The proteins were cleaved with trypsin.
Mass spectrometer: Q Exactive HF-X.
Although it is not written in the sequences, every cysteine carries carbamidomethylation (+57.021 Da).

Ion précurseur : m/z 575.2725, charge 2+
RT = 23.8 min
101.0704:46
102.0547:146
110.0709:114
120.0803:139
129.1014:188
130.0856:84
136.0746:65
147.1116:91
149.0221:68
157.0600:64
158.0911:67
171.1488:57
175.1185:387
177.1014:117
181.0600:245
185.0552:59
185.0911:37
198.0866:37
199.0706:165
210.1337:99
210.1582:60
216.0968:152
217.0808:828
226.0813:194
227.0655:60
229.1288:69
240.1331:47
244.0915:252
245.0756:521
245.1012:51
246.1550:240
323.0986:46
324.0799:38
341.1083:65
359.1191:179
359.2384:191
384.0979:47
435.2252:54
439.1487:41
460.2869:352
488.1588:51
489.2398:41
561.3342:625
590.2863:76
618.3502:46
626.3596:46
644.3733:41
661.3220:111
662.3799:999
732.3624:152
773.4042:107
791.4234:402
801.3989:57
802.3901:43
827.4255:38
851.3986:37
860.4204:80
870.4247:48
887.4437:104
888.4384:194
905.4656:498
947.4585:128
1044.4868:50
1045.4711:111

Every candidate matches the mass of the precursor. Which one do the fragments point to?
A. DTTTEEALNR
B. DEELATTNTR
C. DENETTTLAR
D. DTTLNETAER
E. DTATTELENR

C: DENETTTLAR. Matched b and y ions per candidate: 2 for A, 3 for B, 11 for C, 2 for D and 2 for E.

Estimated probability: 0.99
Assignments: 102.0547 -> Imm-E, 158.0911 -> y1-NH3, 175.1185 -> y1, 216.0968 -> internal EN-CO, 217.0808 -> a2, 226.0813 -> internal EN-H2O, 227.0655 -> b2-H2O, 229.1288 -> y2-NH3, 244.0915 -> internal EN, 245.0756 -> b2, 246.1550 -> y2, 341.1083 -> b3-H2O, 359.1191 -> b3, 359.2384 -> y3, 460.2869 -> y4, 488.1588 -> b4, 561.3342 -> y5, 644.3733 -> y6-H2O, 662.3799 -> y6, 791.4234 -> y7, 888.4384 -> y8-NH3, 905.4656 -> y8